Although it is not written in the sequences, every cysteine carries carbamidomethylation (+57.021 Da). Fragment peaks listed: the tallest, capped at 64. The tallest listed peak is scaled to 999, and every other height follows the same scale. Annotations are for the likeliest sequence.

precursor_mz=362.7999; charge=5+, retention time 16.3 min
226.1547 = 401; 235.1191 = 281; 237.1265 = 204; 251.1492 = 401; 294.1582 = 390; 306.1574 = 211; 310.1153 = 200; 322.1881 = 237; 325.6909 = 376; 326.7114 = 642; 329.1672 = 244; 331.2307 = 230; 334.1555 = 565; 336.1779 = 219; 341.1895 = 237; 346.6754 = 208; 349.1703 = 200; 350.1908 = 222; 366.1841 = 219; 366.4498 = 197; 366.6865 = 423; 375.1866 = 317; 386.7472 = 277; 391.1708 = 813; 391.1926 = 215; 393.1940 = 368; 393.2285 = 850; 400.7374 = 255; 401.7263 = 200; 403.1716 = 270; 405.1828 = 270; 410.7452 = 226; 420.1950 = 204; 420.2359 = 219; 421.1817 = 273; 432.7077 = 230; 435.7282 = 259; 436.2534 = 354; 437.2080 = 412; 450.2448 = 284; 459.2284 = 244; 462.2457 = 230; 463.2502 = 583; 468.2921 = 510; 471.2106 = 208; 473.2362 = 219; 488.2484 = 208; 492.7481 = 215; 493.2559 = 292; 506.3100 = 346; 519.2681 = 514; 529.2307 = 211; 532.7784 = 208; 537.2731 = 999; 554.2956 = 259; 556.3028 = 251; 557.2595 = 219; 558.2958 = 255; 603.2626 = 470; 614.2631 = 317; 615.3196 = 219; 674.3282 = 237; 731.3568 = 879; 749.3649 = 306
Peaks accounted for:
341.1895  y3 +HGK
346.6754  y6^2 +HVD
749.3649  y7 +G
375.1866  y7^2
450.2448  b4
537.2731  y5-H2O
674.3282  y6-H2O
731.3568  y7-H2O
366.1841  y7-H2O^2
558.2958  y11-H2O^2
615.3196  y12-H2O^2
Potential peptides:
1) SKPHLNIGTIGHVDHGK (very likely)
Formula: C79H128N26O23; Monoisotopic mass: 1808.9646 Da; Precursor mass error: -0.8 ppm; Matched intensity: 20%; Backbone bonds with an ion: 4 of 16; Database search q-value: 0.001; Neutral mass: 1808.963 Da; Residues the ladder does not order: S1-H4, L5-I10, H12-D14, H15-K17

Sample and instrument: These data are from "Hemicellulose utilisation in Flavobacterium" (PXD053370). Sample from Flavobacterium sp. F52. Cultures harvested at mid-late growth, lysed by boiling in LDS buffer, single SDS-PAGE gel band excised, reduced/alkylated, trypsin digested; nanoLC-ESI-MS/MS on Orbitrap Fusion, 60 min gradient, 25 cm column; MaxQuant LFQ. Sample details: material: whole cells; medium: minimal A medium with glucose. Digestion was done with trypsin. Analysis was carried out on Orbitrap Fusion.